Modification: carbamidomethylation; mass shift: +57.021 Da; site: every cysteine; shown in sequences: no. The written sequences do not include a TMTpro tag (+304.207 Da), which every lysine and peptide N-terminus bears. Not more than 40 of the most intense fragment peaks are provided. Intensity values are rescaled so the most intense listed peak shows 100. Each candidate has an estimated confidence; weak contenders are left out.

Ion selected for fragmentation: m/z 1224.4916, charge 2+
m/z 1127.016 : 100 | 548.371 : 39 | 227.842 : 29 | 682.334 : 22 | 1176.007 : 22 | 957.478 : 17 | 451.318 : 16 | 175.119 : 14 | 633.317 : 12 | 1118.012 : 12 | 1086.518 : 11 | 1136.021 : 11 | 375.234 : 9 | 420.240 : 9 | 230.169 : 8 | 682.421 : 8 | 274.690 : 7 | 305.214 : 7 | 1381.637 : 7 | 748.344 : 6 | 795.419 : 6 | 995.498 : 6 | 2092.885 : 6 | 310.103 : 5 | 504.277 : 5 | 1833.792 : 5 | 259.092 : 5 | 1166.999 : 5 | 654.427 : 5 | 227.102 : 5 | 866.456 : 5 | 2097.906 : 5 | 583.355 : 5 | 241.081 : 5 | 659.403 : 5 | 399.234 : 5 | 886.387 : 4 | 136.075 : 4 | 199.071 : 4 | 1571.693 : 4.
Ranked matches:
#1 DFDIAEQNES(ph)S(ph)DEESLR, probability 0.99
Mods: phosphorylation on S10 and phosphorylation on S11
Formula: C88[13C]7H149N23[15N]2O46P2
Monoisotopic mass: 2446.9739 Da
Matched intensity: 22%
Backbone bonds with an ion: 10 of 16
Protein match: DnaJ homolog subfamily C member 1 (DNAJC1, Q96KC8)
Measured neutral mass: 2446.969 Da
Ions assigned:
682.334	b3
175.119	y1
633.317	y5
375.234	y3
420.240	b1
305.214	whole tag
748.344	y6
795.419	b4
995.498	b6
504.277	y4
866.456	b5

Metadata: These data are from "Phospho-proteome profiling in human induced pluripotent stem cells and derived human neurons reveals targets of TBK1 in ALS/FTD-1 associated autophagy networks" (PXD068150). Derived from Homo sapiens. Recorded for this sample: method: TMTpro 18-plex, Orbitrap HCD MS2. Digest: trypsin. Fragmentation mode: HCD.